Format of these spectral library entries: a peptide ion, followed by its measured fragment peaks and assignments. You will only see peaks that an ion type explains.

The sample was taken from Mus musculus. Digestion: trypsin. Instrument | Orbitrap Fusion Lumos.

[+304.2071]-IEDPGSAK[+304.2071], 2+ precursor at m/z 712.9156
155.081	4	int. PG
242.113	3	int. PGS
305.214	49	intact tag
313.150	4	int. PGSA
390.303	27	a1
418.298	27	b1
451.319	34	y1
519.345	4	a2
522.356	14	y2
547.340	16	b2
609.388	9	y3
662.367	89	b3
666.409	9	y4
745.451	6	y5-H2O
763.462	100	y5
816.440	6	b5
875.477	4	a6
878.487	6	y6
903.471	5	b6
974.508	4	b7
1007.529	9	y7
Match confidence: confident, 99%